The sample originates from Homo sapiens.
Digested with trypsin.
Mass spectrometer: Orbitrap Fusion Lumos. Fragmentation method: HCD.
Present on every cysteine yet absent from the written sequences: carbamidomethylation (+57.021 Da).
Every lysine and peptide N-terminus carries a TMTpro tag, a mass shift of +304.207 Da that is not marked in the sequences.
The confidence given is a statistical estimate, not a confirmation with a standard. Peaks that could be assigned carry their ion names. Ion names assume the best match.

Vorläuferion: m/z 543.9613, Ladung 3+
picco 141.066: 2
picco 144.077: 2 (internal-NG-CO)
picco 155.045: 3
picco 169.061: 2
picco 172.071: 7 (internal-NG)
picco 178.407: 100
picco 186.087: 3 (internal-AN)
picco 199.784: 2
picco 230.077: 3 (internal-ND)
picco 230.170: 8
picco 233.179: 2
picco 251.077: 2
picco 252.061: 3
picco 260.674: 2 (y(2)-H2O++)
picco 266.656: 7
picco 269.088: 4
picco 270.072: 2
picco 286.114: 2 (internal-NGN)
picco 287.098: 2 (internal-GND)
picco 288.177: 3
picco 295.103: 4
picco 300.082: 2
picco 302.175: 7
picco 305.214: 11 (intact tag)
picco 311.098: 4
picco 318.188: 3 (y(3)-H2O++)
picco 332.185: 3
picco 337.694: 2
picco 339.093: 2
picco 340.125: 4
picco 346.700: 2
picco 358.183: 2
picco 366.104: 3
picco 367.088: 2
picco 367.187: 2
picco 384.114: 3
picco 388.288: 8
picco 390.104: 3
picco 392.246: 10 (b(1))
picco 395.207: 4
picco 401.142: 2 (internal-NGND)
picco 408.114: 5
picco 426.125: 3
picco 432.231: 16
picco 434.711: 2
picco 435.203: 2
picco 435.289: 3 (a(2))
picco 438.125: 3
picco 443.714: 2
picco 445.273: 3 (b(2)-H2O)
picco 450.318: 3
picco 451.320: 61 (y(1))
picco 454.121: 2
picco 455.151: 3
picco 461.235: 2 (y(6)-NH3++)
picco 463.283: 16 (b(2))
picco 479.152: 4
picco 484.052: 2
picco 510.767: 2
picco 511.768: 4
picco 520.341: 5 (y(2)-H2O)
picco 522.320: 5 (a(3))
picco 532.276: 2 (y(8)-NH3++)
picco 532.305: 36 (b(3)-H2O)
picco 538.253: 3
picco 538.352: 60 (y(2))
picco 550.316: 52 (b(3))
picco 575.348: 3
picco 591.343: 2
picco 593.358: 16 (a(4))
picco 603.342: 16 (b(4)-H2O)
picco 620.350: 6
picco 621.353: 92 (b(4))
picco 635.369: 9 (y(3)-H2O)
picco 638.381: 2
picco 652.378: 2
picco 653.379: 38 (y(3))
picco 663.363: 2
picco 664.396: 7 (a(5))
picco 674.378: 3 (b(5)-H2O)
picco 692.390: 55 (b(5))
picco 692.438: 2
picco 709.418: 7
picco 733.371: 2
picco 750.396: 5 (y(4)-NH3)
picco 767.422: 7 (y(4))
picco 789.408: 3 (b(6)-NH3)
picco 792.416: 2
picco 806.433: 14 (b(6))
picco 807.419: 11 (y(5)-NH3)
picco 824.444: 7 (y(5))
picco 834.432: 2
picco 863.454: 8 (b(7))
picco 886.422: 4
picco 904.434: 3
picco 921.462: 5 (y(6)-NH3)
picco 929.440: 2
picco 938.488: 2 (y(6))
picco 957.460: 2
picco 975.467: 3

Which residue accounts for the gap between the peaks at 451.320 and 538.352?
Observed difference: 87.032. Matching residue: serine (S). Residue mass: 87.032.

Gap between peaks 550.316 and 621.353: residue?
The distance between the peaks is 71.037, which fits the residue mass of alanine (A), 71.037.

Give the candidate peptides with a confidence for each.
SASAANGNDSK
Conf.: 99%
Alternatives: none

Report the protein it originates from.
Polypyrimidine tract-binding protein 1 (PTBP1, P26599), residues 35 to 45.

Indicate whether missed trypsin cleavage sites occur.
No missed cleavages.

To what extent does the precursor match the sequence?
With a calculated m/z of 543.9611, the error comes to +0.3 ppm.